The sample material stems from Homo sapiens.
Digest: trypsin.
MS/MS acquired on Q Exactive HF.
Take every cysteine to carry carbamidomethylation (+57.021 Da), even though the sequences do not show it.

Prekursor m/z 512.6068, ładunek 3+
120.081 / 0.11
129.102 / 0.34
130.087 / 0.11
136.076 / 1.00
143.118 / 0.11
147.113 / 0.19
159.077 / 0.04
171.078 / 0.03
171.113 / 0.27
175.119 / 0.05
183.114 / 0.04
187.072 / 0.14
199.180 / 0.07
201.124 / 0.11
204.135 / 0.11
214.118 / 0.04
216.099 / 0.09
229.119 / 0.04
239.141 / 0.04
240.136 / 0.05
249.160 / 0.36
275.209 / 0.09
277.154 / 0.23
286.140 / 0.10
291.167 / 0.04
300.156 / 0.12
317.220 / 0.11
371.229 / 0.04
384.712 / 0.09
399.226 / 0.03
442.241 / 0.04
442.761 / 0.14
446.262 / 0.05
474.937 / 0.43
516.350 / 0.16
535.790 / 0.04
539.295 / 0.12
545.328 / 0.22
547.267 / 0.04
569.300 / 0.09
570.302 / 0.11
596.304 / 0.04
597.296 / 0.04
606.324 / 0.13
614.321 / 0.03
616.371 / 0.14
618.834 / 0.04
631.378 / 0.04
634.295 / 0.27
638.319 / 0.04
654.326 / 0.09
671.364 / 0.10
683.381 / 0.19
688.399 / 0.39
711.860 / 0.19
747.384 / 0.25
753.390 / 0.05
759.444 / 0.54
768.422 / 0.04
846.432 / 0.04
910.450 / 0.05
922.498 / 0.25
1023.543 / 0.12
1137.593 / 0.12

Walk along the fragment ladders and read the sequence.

In neutral form, the 3+ precursor at m/z 512.6068 has a mass of 1534.799 Da.

Reading the y ions from the C-terminus, with water plus a proton (19.018) as the start:
y1 147.113: +128.095 = K
y2 275.209: +128.096 = K
y4 516.350: +241.141 = perhaps L/I + Q (order unknown)
y5 631.378: +115.028 = D
y6 688.399: +57.021 = G
y7 759.444: +71.045 = A
y8 922.498: +163.054 = Y
y9 1023.543: +101.045 = T
y10 1137.593: +114.050 = N
Gap between the last y ion and the whole peptide (MH+): 398.21 = a stretch of undetermined residues

b-ion series, N-terminus onward, starting at 1.007 (a proton):
b2 171.113: +170.106 = perhaps A + V, or G + L/I (order unknown)
b3 300.156: +129.043 = E
b4 399.226: +99.070 = V
b6 614.321: +215.095 = perhaps N + T, or Q + S (order unknown)

Together the steps give <gap 170.106>EVNTYAGD<gap 241.141>KK, with each open stretch written as its mass.

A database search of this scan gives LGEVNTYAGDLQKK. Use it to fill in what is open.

170.106 Da is LG, whose residues add up to 170.106.
241.141 Da is LQ, whose residues add up to 241.143.
Its calculated mass is 1534.799 Da, and the precursor gives 1534.799.

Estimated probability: 99%
Fragment matches: [(147.113, "y1+"), (275.209, "y2+"), (516.350, "y4+"), (631.378, "y5+"), (688.399, "y6+"), (759.444, "y7+"), (922.498, "y8+"), (1023.543, "y9+"), (1137.593, "y10+"), (569.300, "y10++"), (618.834, "y11++"), (711.860, "y13++"), (171.113, "b2+"), (300.156, "b3+"), (399.226, "b4+"), (614.321, "b6+"), (129.102, "y1-H2O+"), (130.087, "y1-NH3+"), (596.304, "b6-H2O+"), (597.296, "b6-NH3+"), (143.118, "a2+"), (371.229, "a4+"), (159.077, "int. GE-CO"), (187.072, "int. GE"), (201.124, "int. EV-CO"), (214.118, "int. VN"), (216.099, "int. NT"), (229.119, "int. EV"), (286.140, "int. GEV"), (136.076, "immonium Y")]